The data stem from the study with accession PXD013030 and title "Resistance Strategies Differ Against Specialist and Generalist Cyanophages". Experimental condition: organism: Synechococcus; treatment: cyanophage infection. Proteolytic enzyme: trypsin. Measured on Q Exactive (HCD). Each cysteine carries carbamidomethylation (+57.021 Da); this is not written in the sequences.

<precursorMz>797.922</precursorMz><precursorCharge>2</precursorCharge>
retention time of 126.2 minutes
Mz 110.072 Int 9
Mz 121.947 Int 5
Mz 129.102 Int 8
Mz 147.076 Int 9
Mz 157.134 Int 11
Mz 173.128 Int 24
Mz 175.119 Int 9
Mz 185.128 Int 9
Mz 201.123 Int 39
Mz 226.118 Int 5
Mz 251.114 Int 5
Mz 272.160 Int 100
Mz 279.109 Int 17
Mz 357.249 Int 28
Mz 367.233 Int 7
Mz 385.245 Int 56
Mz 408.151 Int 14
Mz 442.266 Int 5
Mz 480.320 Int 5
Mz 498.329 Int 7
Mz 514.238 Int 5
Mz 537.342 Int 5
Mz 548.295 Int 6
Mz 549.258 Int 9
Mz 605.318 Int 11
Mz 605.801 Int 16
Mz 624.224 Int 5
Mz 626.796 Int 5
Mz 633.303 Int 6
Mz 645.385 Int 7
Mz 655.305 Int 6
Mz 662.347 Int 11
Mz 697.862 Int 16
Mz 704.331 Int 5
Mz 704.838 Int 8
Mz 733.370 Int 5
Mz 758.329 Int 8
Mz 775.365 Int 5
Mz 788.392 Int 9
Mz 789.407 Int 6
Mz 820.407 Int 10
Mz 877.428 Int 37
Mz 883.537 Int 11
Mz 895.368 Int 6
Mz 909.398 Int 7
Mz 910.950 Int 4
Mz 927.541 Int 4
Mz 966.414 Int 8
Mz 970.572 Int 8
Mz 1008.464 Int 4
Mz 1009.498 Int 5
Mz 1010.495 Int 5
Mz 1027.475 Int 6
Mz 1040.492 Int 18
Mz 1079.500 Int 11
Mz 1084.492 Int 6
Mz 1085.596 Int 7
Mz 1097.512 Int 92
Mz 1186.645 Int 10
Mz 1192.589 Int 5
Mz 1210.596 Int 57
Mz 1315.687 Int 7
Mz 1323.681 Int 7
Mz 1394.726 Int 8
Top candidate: TVAIIGYGSQGHAHAL - 99%
Modifications: none
Formula: C71H111N21O21
Calculated monoisotopic mass: 1593.8263 Da
Matched intensity: 71%
Bond coverage: 10 of 15
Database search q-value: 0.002
Measured neutral mass: 1593.829 Da
Order not fixed by the main ion series: T1-V2, H12-L16
Ions assigned: y(5) (548.30) | y(6) (605.32) | y(7) (733.37) | y(8) (820.41) | y(9) (877.43) | y(10) (1040.49) | y(11) (1097.51) | y(11)²⁺ (549.26) | y(12) (1210.60) | y(12)²⁺ (605.80) | y(13) (1323.68) | y(13)²⁺ (662.35) | y(14) (1394.73) | y(14)²⁺ (697.86) | b(2) (201.12) | b(3) (272.16) | b(4) (385.25) | b(5) (498.33) | y(2)-H2O (185.13) | y(11)-H2O (1079.50) | y(12)-H2O (1192.59) | b(4)-H2O (367.23) | b(5)-H2O (480.32) | b(6)-H2O (537.34) | a(2) (173.13) | a(4) (357.25) | parent-NH3²⁺ (789.41) | Imm-H (110.07)